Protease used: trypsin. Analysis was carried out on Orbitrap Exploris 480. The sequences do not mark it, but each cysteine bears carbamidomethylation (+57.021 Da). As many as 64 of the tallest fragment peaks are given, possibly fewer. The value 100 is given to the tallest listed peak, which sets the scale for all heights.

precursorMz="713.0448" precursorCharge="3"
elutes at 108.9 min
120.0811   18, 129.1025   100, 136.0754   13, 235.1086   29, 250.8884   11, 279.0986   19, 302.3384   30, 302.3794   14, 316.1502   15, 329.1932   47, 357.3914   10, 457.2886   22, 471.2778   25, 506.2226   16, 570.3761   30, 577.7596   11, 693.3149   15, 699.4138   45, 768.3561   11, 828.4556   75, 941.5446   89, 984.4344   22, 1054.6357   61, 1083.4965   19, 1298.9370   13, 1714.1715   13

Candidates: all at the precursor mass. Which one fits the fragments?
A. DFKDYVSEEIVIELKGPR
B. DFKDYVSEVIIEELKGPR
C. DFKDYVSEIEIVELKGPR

B
Totals of matched b and y ions: 7 for A, 12 for B and 7 for C.

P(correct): 99%
Peak annotations: F immonium = 120.0811, Y immonium = 136.0754, a2 = 235.1086, int. DY = 279.0986, int. VSE = 316.1502, y3 = 329.1932, y4 = 457.2886, y8++ = 471.2778, b4 = 506.2226, y5 = 570.3761, y6 = 699.4138, b6 = 768.3561, y7 = 828.4556, y8 = 941.5446, b8 = 984.4344, y9 = 1054.6357, b9 = 1083.4965